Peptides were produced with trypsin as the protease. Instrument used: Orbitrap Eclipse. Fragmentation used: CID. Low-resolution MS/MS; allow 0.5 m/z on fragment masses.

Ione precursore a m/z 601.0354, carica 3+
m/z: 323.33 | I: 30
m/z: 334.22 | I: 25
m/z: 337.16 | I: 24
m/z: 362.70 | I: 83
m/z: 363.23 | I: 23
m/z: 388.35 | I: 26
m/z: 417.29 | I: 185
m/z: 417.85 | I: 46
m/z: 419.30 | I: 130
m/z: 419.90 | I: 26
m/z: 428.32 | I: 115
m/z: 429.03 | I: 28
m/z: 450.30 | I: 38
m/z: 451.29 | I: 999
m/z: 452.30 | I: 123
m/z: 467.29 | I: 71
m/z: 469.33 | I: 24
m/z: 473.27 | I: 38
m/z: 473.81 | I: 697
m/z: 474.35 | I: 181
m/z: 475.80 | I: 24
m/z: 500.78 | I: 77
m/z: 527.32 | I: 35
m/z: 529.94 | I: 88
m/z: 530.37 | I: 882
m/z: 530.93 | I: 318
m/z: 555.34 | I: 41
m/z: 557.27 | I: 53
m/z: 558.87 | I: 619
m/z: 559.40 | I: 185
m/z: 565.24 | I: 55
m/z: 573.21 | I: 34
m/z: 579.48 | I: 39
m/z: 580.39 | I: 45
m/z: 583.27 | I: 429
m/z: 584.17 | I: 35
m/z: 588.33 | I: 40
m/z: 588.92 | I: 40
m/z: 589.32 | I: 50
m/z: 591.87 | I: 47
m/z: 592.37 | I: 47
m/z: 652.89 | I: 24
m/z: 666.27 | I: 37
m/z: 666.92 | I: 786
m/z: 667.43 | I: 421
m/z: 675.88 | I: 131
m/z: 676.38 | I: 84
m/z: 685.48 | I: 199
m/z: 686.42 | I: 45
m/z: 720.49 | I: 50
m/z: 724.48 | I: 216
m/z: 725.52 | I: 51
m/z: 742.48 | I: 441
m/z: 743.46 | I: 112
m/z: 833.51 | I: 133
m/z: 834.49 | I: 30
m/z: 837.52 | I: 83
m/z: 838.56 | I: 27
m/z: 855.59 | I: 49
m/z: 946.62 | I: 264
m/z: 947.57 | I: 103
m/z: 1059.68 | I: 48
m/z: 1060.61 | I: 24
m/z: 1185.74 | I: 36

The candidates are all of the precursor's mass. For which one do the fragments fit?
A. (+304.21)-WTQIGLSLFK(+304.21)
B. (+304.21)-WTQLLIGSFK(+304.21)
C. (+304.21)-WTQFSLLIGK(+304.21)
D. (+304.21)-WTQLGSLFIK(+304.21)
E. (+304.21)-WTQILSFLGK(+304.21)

Selected: B, (+304.21)-WTQLLIGSFK(+304.21). Counting the matched b and y ions gives 4 for A, 10 for B, 3 for C, 4 for D and 7 for E.

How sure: firm, 99%
Annotated peaks:
ion	m/z
y1	451.29
y3	685.48
y4	742.48
y5	855.59
y5^2+	428.32
b2	592.37
b3	720.49
b4	833.51
b4^2+	417.29
b5	946.62
b5^2+	473.81
b6	1059.68
b6^2+	530.37
b7^2+	558.87
b9^2+	675.88
y2-H2O	580.39
y4-H2O	724.48
y5-H2O	837.52
y5-H2O^2+	419.30
b8-H2O	1185.74
b9-H2O^2+	666.92
y1 isotope	452.30
y3 isotope	686.42
y4 isotope	743.46
b4 isotope	834.49
b5 isotope	947.57
b6 isotope	1060.61